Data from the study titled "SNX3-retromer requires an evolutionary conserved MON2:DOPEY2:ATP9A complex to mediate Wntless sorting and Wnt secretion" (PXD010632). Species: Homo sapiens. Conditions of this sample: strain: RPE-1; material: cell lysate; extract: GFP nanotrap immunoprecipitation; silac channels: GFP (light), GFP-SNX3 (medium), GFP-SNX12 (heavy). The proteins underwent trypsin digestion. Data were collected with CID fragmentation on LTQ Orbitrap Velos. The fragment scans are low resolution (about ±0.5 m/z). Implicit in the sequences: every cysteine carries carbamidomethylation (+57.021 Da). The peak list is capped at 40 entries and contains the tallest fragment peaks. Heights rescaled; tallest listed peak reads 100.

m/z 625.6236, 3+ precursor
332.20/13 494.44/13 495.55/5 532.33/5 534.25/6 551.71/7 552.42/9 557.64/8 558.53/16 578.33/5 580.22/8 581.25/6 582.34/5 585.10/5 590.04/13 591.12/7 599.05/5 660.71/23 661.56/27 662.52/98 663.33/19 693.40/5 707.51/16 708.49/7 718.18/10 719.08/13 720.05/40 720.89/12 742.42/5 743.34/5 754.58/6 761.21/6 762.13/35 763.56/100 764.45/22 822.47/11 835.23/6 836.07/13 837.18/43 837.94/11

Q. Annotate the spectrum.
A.
m/z 332.20: b3-H2O
m/z 532.33: y8²⁺
m/z 534.25: b5-H2O
m/z 552.42: b5 or y13-H2O³⁺
m/z 662.52: y10²⁺
m/z 720.05: y11²⁺
m/z 742.42: y5
m/z 763.56: y12²⁺
m/z 837.18: y13²⁺

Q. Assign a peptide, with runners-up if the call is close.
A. DSFSDPYAHICFLHR(+10.01)
Probability correct: 0.99
Runners-up: none found